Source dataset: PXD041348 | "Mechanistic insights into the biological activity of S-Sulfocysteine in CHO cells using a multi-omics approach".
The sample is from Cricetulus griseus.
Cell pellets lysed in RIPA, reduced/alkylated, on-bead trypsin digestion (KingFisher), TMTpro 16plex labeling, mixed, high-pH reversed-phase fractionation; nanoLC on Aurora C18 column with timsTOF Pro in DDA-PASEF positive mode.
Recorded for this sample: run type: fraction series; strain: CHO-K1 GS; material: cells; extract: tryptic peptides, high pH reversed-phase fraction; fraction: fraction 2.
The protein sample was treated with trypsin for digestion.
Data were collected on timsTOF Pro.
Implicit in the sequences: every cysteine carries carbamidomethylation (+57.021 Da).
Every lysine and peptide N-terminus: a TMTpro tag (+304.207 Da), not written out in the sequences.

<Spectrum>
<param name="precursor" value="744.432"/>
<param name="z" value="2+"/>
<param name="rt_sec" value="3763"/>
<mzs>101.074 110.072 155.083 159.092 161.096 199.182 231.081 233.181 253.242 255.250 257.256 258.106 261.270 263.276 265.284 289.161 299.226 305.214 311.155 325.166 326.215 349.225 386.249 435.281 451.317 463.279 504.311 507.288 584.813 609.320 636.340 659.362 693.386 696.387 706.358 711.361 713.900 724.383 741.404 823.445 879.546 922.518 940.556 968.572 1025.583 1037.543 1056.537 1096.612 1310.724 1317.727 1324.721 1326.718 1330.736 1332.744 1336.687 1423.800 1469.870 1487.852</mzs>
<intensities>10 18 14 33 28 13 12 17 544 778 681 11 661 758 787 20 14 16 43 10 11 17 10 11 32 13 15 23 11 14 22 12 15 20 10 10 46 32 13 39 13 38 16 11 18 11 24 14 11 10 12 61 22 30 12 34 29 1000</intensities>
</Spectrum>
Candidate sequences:
  SASSSVVDK [0.90]
Modified residues: only the fixed ones; Theoretical neutral mass: 1486.8488 Da; Matched intensity: 20%; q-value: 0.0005; Observed mass: 1486.849 Da; Order not fixed by the main ion series: none
Ions assigned:
whole tag: 305.214
a2: 435.281
y1: 451.317
b2: 463.279
a5: 696.387
b5-H2O: 706.358
b5: 724.383
b6: 823.445
b7: 922.518
y7: 1025.583
b8: 1037.543
y8: 1096.612
parent: 1487.852